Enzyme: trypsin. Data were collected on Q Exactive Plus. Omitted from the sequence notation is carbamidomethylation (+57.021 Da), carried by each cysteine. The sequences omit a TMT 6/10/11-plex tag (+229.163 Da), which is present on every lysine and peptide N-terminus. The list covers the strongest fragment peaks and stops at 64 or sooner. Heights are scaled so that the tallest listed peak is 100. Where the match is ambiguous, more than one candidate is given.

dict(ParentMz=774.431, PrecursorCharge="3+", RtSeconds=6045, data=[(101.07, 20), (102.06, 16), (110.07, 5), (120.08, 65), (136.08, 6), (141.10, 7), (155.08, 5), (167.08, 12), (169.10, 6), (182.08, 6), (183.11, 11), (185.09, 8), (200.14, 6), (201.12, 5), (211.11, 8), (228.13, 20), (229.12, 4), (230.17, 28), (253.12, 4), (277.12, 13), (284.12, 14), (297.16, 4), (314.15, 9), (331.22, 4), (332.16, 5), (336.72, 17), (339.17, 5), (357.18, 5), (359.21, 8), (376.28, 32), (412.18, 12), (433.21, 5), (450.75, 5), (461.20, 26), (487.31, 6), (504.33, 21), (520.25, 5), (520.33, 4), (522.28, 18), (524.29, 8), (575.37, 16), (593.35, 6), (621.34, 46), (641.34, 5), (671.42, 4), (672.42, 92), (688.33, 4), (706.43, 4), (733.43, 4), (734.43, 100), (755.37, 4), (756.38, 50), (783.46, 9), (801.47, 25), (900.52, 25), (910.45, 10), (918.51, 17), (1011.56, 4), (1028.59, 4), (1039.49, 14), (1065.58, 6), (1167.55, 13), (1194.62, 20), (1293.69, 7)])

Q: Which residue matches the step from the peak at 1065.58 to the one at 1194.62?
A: The match is glutamate (E): gap 129.04, residue mass 129.04.

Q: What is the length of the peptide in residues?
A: A total of 16 residues.

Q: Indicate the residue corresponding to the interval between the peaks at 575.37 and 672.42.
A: Gap of 97.05 observed, consistent with residue mass 97.05 for proline (P).

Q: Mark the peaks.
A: 101.07 -> immonium Q, 102.06 -> immonium E, 120.08 -> immonium F, 136.08 -> immonium Y, 141.10 -> int PA-CO, 167.08 -> int PS-H2O, 169.10 -> int PA, 185.09 -> int PS, 200.14 -> int VQ-CO, 201.12 -> int EV-CO, 211.11 -> int EV-H2O, 228.13 -> int VQ, 229.12 -> int EV, 230.17 -> tag ion, 277.12 -> int FE, 297.16 -> int PAQ, 314.15 -> int PSF-H2O, 331.22 -> a_1, 332.16 -> int PSF, 336.72 -> y_4^2+, 339.17 -> int EVQ-H2O, 357.18 -> int EVQ, 359.21 -> b_1, 376.28 -> y_1, 461.20 -> int PSFE, 487.31 -> y_2-NH3, 504.33 -> y_2, 522.28 -> b_2, 575.37 -> y_3, 593.35 -> a_3, 621.34 -> b_3, 672.42 -> y_4, 688.33 -> int PSFEVQ, 706.43 -> a_4, 734.43 -> b_4, 783.46 -> y_5-H2O, 801.47 -> y_5, 900.52 -> y_14^2+, 918.51 -> b_6, 1011.56 -> y_7-NH3, 1028.59 -> y_7, 1065.58 -> b_7, 1194.62 -> b_8, 1293.69 -> b_9

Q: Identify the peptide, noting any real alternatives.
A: EYVLPSFEVQVEPAQK
Match probability: 99%

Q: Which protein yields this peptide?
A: Complement C3 (C3, A0A8C0NYP3), residues 275 to 290.